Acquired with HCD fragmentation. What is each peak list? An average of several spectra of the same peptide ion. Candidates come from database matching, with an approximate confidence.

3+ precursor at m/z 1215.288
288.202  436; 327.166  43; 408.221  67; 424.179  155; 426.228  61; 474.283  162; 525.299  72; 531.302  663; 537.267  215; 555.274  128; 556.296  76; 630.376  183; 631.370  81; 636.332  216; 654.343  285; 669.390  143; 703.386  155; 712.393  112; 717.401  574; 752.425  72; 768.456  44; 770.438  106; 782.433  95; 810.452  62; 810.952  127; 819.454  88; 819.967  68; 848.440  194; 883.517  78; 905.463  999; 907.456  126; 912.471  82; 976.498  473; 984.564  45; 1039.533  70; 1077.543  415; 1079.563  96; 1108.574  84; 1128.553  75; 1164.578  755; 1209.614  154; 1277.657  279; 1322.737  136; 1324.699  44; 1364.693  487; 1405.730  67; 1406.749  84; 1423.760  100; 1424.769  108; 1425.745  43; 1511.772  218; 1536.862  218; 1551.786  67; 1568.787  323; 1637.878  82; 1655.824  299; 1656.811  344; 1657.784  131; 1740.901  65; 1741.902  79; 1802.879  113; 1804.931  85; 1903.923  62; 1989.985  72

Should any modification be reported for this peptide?
Negative.

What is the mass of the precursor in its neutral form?
3642.842 Da, obtained as 3 × (m/z − 1.00728).

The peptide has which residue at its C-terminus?
The residue is arginine (R).

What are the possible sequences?
ESGPALVKPTQTLTLTCTFSGFSLSTAGMSVGWIR [99%]

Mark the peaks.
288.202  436 [y2]; 327.166  43 [int PTQ]; 408.221  67 [none]; 424.179  155 [b5-H2O]; 426.228  61 [none]; 474.283  162 [y3]; 525.299  72 [none]; 531.302  663 [y4]; 537.267  215 [b6-H2O]; 555.274  128 [b6]; 556.296  76 [none]; 630.376  183 [y5]; 631.370  81 [y5 13C]; 636.332  216 [b7-H2O]; 654.343  285 [b7]; 669.390  143 [none]; 703.386  155 [b14-H2O^2]; 712.393  112 [b14^2]; 717.401  574 [y6]; 752.425  72 [none]; 768.456  44 [none]; 770.438  106 [none]; 782.433  95 [b8]; 810.452  62 [b16-H2O^2]; 810.952  127 [b16-NH3^2]; 819.454  88 [b16^2]; 819.967  68 [b16^2 13C]; 848.440  194 [y7]; 883.517  78 [none]; 905.463  999 [y8]; 907.456  126 [none]; 912.471  82 [b18-H2O^2]; 976.498  473 [y9]; 984.564  45 [none]; 1039.533  70 [none]; 1077.543  415 [y10]; 1079.563  96 [none]; 1108.574  84 [b11]; 1128.553  75 [none]; 1164.578  755 [y11]; 1209.614  154 [none]; 1277.657  279 [y12]; 1322.737  136 [b13]; 1324.699  44 [none]; 1364.693  487 [y13]; 1405.730  67 [none]; 1406.749  84 [b14-NH3]; 1423.760  100 [b14]; 1424.769  108 [b14 13C]; 1425.745  43 [none]; 1511.772  218 [y14]; 1536.862  218 [b15]; 1551.786  67 [none]; 1568.787  323 [y15]; 1637.878  82 [b16]; 1655.824  299 [y16]; 1656.811  344 [y16 13C]; 1657.784  131 [none]; 1740.901  65 [b17]; 1741.902  79 [b17 13C]; 1802.879  113 [y17]; 1804.931  85 [none]; 1903.923  62 [y18]; 1989.985  72 [none]

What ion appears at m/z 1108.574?
m/z 1108.574: b11, the first 11 residues (ESGPALVKPTQ), charge 1+.

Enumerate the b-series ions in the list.
b6, b7, b8, b11, b13, b14, b15, b16 and b17.

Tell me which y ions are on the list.
y2, y3, y4, y5, y6, y7, y8, y9, y10, y11, y12, y13, y14, y15, y16, y17 and y18.